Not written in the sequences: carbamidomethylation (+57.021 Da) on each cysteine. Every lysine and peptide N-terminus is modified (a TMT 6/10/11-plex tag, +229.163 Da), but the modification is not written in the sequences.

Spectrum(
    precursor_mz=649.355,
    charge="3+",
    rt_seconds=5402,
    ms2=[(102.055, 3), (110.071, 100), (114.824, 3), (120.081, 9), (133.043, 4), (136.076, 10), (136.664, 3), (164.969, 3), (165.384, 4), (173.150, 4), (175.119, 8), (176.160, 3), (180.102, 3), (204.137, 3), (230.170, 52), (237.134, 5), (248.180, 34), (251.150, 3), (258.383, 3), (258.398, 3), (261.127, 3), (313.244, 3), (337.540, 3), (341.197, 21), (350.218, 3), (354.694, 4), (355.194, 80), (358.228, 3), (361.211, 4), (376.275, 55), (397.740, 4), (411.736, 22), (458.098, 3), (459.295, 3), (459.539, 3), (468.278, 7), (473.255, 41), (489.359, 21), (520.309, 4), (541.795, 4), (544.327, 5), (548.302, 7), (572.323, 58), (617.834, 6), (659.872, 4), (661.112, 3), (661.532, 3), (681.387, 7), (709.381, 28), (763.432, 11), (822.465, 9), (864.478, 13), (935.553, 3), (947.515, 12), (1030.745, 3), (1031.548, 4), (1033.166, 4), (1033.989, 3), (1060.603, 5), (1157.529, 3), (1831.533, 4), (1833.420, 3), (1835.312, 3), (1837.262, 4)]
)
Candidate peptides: {"QDVHLLM[Oxidation]TNCIK": "firm, 99%"}
Molecular formula: C78[13C]8H146N20[15N]2O24S2; Bonds covered: 10 of 11; Species: Mus musculus; Order not shown by the fragments: N9-C10
Fragment matches:
| m/z | ion |
|---|---|
| 110.071 | imm. H |
| 355.194 | b4++ |
| 572.323 | b3 |
| 376.275 | y1 |
| 230.170 | tag ion |
| 473.255 | b2 |
| 709.381 | b4 |
| 411.736 | b5++ |
| 489.359 | y2 |
| 864.478 | y5 |
| 947.515 | y6-CH4SO |
| 763.432 | y4 |
| 822.465 | b5 |
| 468.278 | b6++ |
| 681.387 | a4 |
| 1060.603 | y7-CH4SO |
| 237.134 | internal VH |
| 544.327 | a3 |
| 541.795 | b7++ |
| 133.043 | imm. C(cam) |
| 935.553 | b6 |
| 358.228 | b1 |
| 350.218 | internal VHL |
| 251.150 | internal HL |
| 261.127 | internal LM[Oxidation] |

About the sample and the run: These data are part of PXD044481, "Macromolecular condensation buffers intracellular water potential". Material from Mus musculus was analysed. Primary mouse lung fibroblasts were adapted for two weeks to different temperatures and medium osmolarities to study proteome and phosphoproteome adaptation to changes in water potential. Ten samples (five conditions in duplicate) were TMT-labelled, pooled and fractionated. The sample: material: primary lung fibroblasts; tmt channels: control, hypoosmotic, hyperosmotic, low temperature, high temperature (duplicates) mixed in one run. Proteins were cut into peptides with trypsin. Fragmentation: HCD; instrument: Q Exactive.